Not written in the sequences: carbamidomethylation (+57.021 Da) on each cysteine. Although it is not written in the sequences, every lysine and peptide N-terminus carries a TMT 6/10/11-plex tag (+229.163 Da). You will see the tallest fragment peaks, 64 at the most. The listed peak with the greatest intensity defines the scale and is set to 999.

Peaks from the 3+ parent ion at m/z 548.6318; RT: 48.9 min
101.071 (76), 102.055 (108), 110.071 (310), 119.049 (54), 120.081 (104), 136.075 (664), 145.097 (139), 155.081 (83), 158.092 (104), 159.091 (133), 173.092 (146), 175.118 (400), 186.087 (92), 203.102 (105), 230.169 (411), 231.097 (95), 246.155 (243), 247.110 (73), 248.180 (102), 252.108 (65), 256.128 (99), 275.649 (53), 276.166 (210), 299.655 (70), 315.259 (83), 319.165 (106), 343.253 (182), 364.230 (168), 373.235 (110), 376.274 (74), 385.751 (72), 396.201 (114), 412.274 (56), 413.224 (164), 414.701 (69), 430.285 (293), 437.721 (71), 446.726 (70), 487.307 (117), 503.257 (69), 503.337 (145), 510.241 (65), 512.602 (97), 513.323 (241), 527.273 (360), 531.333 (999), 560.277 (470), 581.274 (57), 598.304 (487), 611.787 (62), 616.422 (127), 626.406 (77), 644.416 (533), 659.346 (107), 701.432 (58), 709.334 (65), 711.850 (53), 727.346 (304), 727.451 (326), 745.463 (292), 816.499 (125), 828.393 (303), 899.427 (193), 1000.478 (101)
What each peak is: 102.06 imm. E | 110.07 imm. H | 145.10 internal TA-CO | 155.08 internal TA-H2O | 158.09 y1-NH3 | 173.09 internal TA | 175.12 y1 | 186.09 internal AN | 203.10 internal TE-CO | 230.17 intact tag | 231.10 internal TE | 252.11 internal NH | 276.17 y2 | 299.66 y5^2 | 315.26 a1 | 343.25 b1 | 396.20 y3-NH3 | 412.27 b2-H2O | 413.22 y3 | 414.70 y7^2 | 430.29 b2 | 503.34 a3 | 510.24 y4-NH3 | 513.32 b3-H2O | 531.33 b3 | 581.27 y5-NH3 | 598.30 y5 | 616.42 a4 | 626.41 b4-H2O | 644.42 b4 | 709.33 y6-H2O | 727.35 y6 | 727.45 b5-H2O | 745.46 b5 | 816.50 b6 | 828.39 y7 | 899.43 y8 | 1000.48 y9
Likeliest peptide: LSTLTATEANHTR
Confidence: 99%
Close rivals: nothing close
Modified residues: only the fixed ones
Monoisotopic mass: 1642.8841 Da
Explained intensity: 68%

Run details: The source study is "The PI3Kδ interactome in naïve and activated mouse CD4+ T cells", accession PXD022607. This sample is of Mus musculus origin. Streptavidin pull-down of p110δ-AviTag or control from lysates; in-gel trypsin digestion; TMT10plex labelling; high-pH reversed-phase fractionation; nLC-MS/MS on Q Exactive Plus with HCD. Sample details: material: CD4+ T cell blasts; extract: streptavidin affinity purification; mixed: p110δ-AviTag vs control pull-down, unstimulated vs TCR-stimulated. Protease used: trypsin. These are HCD spectra acquired on Q Exactive Plus.